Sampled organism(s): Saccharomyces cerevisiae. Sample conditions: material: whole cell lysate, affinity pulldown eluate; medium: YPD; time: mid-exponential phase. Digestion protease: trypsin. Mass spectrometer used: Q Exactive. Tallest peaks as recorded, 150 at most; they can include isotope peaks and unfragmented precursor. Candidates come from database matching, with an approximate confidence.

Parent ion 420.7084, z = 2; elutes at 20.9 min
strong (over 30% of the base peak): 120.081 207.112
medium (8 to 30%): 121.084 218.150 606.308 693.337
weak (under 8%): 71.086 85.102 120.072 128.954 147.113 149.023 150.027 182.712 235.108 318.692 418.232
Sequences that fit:
- FSSTAEAK, probability 99%
Modifications: none | Elemental formula: C36H57N9O14 | Calculated monoisotopic mass: 839.4025 Da | Precursor error: -0.3 ppm | Share of listed intensity explained: 87% | Cleavages seen: 5 of 7 | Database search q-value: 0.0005 | Source protein: Nuclear segregation protein BFR1 (BFR1, P38934) | Organism: Saccharomyces cerevisiae | Neutral mass: 839.402 Da | Residues whose order the peaks leave open: S3-T4, A5-E6
Matched peaks: 147.113 -> y1, 218.150 -> y2, 418.232 -> y4, 606.308 -> y6, 693.337 -> y7, 235.108 -> b2, 207.112 -> a2, 120.081 -> imm. F, 121.084 -> imm. F iso1